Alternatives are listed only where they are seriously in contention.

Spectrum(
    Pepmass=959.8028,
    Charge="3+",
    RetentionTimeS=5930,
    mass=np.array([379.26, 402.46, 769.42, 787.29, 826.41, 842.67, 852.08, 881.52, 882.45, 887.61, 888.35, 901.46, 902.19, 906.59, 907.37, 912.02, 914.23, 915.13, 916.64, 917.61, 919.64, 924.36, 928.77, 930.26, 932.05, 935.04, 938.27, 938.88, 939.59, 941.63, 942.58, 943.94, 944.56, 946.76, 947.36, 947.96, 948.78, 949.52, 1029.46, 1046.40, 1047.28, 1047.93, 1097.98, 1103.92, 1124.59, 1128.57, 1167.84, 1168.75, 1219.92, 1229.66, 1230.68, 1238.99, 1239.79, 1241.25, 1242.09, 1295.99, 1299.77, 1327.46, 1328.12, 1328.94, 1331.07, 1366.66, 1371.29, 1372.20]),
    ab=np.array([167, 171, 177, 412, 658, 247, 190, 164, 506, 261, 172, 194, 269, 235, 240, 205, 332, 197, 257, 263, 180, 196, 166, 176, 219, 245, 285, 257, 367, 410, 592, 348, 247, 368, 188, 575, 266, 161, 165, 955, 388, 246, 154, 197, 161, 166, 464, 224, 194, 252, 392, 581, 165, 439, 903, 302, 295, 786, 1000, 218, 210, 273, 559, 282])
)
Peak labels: {"402.46": "y4", "882.45": "y15^2", "946.76": "y17^2 +GA", "1046.40": "y19^2 +AQ", "1103.92": "y20^2 +D", "1167.84": "y22^2 +GA", "1241.25": "y23^2 +F", "1327.46": "y25^2 +GD", "914.23": "y26^3 +S", "787.29": "b8", "943.94": "b19^2", "1238.99": "b23^2", "1331.07": "b25^2 +IA", "935.04": "b19-H2O^2", "1229.66": "b23-H2O^2", "826.41": "b23^3 or y7-H2O", "887.61": "b18^2 or b25^3"}
Putative peptide: HSGDFGADAQGAMSKALELFRND(+57.02)IAAK
Confidence: 25%

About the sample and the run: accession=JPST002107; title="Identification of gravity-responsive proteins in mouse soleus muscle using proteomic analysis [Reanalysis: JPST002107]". The sample comes from Mus musculus. Cleaved with trypsin. MS/MS on LTQ Orbitrap Elite, fragmentation by CID. Expect fragment mass errors of up to 0.5 m/z.